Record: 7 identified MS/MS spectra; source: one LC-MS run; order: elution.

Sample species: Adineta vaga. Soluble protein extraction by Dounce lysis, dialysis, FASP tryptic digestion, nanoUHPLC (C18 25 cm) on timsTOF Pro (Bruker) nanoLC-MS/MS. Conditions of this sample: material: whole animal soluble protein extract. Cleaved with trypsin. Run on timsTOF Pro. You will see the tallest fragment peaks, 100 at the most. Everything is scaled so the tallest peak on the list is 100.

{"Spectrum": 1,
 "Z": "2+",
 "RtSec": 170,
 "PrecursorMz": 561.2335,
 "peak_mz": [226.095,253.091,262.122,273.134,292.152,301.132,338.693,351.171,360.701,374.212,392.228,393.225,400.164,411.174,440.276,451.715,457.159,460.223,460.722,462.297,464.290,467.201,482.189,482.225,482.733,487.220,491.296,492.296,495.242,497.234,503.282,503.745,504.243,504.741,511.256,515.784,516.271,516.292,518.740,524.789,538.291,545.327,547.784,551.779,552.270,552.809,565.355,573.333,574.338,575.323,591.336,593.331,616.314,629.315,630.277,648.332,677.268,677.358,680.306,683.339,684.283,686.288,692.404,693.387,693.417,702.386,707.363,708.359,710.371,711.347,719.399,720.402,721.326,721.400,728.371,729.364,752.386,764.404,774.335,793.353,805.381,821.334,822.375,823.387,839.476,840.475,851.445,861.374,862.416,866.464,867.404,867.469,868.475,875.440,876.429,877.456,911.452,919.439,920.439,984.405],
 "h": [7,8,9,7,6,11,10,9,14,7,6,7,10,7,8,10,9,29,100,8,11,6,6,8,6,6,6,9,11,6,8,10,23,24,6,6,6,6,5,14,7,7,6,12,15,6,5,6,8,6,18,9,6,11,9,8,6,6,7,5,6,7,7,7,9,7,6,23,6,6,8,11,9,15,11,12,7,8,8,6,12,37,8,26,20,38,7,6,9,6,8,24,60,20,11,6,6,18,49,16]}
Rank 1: HYHSDC[Carbamidomethyl]FR
Confidence: 90%
Mass error: +1.4 ppm
Assigned peaks:
482.225,y3
684.283,y5
821.334,y6
411.174,y6++
984.405,y7
301.132,b2
273.134,a2

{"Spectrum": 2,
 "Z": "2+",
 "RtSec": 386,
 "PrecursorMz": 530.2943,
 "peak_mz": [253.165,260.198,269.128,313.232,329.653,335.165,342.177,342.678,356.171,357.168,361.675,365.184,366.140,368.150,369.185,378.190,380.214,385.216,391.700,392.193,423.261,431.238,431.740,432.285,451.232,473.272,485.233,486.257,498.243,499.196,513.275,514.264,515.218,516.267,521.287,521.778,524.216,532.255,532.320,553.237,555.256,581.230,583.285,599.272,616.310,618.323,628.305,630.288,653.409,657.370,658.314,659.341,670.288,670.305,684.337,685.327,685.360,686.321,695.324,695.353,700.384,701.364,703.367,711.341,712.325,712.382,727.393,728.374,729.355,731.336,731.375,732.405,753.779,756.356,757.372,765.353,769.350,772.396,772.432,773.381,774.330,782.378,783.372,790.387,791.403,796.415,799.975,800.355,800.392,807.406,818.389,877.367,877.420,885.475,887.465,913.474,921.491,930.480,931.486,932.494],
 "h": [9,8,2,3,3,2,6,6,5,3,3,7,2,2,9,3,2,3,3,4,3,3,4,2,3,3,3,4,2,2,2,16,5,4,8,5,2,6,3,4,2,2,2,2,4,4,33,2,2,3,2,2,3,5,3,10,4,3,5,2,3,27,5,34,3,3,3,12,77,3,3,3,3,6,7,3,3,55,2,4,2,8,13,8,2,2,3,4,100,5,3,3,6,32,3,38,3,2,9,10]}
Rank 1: IRDENTALK
Confidence: 98%
Mass error: +1.9 ppm
Assigned peaks:
260.198,y2
432.285,y4
790.387,y7
385.216,b3
514.264,b4
628.305,b5
729.355,b6
365.184,b6++
800.392,b7
913.474,b8
772.396,y7-H2O
773.381,y7-NH3
253.165,b2-NH3
711.341,b6-H2O
712.325,b6-NH3
356.171,b6-H2O++
782.378,b7-H2O
783.372,b7-NH3
391.700,b7-H2O++
392.193,b7-NH3++
701.364,a6
885.475,a8
521.287,parent-H2O++
521.778,parent-NH3++

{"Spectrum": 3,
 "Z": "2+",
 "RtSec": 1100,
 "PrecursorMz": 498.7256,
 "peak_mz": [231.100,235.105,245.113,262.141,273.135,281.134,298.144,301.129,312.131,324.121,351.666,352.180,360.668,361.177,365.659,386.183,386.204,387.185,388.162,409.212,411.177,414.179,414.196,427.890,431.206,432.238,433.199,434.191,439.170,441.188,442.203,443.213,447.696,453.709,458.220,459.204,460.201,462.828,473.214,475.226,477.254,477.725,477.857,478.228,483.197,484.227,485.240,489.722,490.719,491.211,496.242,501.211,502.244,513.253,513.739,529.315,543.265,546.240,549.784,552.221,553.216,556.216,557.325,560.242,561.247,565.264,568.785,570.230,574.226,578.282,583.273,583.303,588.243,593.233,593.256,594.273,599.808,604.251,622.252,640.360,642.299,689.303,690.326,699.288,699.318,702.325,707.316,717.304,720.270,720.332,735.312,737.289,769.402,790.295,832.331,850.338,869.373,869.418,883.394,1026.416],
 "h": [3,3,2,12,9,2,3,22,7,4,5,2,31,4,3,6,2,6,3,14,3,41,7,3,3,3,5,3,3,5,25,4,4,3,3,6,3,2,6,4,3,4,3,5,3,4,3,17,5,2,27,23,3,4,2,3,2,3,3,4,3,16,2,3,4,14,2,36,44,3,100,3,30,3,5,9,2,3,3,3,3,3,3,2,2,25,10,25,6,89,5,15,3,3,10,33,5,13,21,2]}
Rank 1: [Acetyl]-AYHSSFDK
Confidence: 99%
Mass error: +1.8 ppm
Assigned peaks:
262.141,y2
409.212,y3
496.242,y4
583.273,y5
720.332,y6
360.668,y6++
883.394,y7
442.203,y7++
414.179,b3
501.211,b4
588.243,b5
735.312,b6
850.338,b7
245.113,y2-NH3
478.228,y4-H2O
565.264,y5-H2O
702.325,y6-H2O
351.666,y6-H2O++
433.199,y7-H2O++
483.197,b4-H2O
570.230,b5-H2O
717.304,b6-H2O
832.331,b7-H2O
386.183,a3
473.214,a4
707.316,a6
489.722,parent-H2O++
273.135,int(YH-CO)
301.129,int(YH)
312.131,int(HSS)
388.162,int(YHS)

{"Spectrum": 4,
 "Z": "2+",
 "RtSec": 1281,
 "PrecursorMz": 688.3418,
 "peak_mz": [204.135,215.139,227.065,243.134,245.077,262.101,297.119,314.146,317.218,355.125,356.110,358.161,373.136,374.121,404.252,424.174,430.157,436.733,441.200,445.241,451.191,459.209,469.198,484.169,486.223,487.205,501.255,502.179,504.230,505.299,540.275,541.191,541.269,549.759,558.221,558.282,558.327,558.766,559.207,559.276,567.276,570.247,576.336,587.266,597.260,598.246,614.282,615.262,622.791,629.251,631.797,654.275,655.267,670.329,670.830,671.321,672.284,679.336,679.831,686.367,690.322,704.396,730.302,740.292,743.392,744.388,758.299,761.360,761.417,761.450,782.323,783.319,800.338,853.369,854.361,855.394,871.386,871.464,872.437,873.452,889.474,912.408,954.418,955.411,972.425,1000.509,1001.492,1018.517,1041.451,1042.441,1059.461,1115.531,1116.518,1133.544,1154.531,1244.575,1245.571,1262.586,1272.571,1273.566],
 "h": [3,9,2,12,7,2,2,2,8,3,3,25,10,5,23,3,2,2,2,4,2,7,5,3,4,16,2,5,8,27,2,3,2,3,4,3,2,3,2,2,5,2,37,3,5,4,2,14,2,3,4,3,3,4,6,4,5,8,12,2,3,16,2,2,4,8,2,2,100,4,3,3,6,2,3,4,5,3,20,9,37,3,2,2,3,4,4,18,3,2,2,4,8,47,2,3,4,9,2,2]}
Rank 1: LEDEQGQATSLGK
Confidence: 99%
Mass error: +4.6 ppm
Assigned peaks:
204.135,y2
317.218,y3
404.252,y4
505.299,y5
576.336,y6
704.396,y7
761.417,y8
889.474,y9
445.241,y9++
1018.517,y10
1133.544,y11
567.276,y11++
1262.586,y12
631.797,y12++
243.134,b2
358.161,b3
487.205,b4
615.262,b5
672.284,b6
800.338,b7
871.386,b8
972.425,b9
1059.461,b10
558.327,y6-H2O
744.388,y8-NH3
871.464,y9-H2O
436.733,y9-NH3++
1000.509,y10-H2O
1001.492,y10-NH3
1115.531,y11-H2O
1116.518,y11-NH3
558.766,y11-NH3++
1244.575,y12-H2O
1245.571,y12-NH3
622.791,y12-H2O++
469.198,b4-H2O
654.275,b6-H2O
783.319,b7-NH3
853.369,b8-H2O
854.361,b8-NH3
954.418,b9-H2O
1041.451,b10-H2O
1042.441,b10-NH3
1154.531,b11-H2O
215.139,a2
459.209,a4
587.266,a5
679.336,parent-H2O++
679.831,parent-NH3++
227.065,int(ED-H2O)
245.077,int(ED)
314.146,int(QGQ)
355.125,int(DEQ-H2O)
356.110,int(EDE-H2O)
373.136,int(DEQ)
374.121,int(EDE)
430.157,int(DEQG)
502.179,int(EDEQ)

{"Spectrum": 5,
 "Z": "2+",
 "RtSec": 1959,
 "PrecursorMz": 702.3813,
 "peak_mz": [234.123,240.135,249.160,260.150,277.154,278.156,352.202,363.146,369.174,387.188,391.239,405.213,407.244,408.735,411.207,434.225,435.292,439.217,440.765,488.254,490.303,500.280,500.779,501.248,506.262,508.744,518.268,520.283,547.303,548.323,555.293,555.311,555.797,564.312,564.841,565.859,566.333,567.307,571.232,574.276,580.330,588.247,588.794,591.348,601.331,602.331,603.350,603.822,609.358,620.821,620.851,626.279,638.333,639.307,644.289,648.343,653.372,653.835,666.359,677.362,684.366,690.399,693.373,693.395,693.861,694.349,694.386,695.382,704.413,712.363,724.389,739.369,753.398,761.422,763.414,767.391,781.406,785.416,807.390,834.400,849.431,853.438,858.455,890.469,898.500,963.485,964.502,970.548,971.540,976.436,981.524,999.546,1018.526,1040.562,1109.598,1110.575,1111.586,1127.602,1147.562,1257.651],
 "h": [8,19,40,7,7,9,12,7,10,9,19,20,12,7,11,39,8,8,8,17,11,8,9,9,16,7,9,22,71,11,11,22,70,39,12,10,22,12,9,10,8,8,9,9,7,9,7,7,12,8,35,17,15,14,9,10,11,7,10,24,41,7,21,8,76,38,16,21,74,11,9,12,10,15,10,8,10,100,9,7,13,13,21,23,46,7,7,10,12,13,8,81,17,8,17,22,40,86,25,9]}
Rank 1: YLQTLTHISAEK
Confidence: 99%
Mass error: +1.7 ppm
Assigned peaks:
434.225,y4
547.303,y5
684.366,y6
785.416,y7
898.500,y8
999.546,y9
500.280,y9++
1127.602,y10
564.312,y10++
620.851,y11++
277.154,b2
405.213,b3
506.262,b4
970.548,b8
1257.651,b11
666.359,y6-H2O
767.391,y7-H2O
981.524,y9-H2O
1109.598,y10-H2O
555.293,y10-H2O++
488.254,b4-H2O
601.331,b5-H2O
1040.562,b9-NH3
520.283,b9-H2O++
1110.575,b10-H2O
1111.586,b10-NH3
555.797,b10-H2O++
620.821,b11-NH3++
249.160,a2
693.373,parent-H2O++
693.861,parent-NH3++
500.779,y9++ 13C

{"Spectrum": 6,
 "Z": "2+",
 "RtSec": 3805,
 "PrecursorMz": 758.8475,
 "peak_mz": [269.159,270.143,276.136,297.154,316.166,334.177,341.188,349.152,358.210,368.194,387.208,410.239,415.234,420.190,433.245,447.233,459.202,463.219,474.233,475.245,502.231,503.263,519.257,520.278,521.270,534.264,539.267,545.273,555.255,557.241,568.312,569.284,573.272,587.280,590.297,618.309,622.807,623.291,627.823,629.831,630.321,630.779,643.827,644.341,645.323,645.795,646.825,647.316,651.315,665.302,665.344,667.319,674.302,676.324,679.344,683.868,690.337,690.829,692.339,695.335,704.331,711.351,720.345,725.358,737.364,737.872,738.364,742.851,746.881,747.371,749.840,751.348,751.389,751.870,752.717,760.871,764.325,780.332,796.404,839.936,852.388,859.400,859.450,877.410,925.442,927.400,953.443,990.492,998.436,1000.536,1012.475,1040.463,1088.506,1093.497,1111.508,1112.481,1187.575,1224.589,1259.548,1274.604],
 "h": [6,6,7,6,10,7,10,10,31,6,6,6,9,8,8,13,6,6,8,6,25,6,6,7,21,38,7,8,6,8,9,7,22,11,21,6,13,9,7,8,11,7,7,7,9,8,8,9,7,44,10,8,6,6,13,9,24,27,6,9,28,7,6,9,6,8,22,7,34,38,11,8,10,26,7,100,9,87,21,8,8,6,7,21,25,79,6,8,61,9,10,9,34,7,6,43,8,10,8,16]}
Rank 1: GLSFNAFDMSGQSR
Confidence: 99%
Mass error: +1.9 ppm
Assigned peaks:
447.233,y4
534.264,y5
665.302,y6
780.332,y7
927.400,y8
998.436,y9
1112.481,y10
1259.548,y11
519.257,b5
590.297,b6
737.364,b7
852.388,b8
387.208,b4-H2O
502.231,b5-NH3
573.272,b6-NH3
749.840,parent-H2O++
349.152,int(SFN)
420.190,int(SFNA)

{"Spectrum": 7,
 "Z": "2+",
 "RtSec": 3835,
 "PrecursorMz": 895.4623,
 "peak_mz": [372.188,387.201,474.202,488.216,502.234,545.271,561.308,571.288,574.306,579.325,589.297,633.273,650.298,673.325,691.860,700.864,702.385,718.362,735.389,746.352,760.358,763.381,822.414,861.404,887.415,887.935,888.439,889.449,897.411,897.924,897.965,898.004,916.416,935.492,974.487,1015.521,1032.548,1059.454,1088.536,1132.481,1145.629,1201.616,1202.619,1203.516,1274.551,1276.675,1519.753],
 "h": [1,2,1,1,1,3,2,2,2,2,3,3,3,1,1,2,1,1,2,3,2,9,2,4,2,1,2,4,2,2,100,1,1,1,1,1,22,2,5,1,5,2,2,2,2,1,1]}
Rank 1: EFLQAINITSQGTPDR
Confidence: 99%
Mass error: +5.3 ppm
Assigned peaks:
387.201,y3
545.271,y5
673.325,y6
760.358,y7
861.404,y8
974.487,y9
1088.536,y10
1201.616,y11
700.864,y13++
589.297,b5
702.385,b6
691.860,y13-H2O++
822.414,y15-NH3++
372.188,b3-H2O
571.288,b5-H2O
1202.619,y11 13C